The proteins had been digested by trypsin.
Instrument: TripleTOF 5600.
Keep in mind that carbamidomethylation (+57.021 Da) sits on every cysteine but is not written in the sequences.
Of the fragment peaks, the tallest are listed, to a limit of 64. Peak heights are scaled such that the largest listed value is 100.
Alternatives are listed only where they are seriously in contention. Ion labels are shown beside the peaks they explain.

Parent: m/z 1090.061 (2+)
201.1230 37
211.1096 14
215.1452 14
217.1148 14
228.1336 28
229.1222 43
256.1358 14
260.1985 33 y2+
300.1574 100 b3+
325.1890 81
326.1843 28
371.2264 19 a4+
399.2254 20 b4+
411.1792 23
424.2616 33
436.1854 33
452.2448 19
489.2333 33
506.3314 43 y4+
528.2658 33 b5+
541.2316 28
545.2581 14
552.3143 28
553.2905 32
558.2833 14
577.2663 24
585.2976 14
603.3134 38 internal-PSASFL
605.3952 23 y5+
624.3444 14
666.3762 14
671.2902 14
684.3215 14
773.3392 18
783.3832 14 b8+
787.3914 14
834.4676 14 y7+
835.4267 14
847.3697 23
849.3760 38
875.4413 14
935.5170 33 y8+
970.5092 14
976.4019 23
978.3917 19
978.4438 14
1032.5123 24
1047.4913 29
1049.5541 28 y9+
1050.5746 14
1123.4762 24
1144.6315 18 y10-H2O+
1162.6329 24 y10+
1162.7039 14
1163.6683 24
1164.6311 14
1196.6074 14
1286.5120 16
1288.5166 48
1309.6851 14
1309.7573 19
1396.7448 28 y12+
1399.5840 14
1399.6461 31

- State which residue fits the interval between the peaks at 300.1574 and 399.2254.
  gap=99.0680; residue=valine (V); residue mass=99.0684

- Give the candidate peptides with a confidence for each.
  * AVEVEPSASFLNTNDVFVLK: 0.99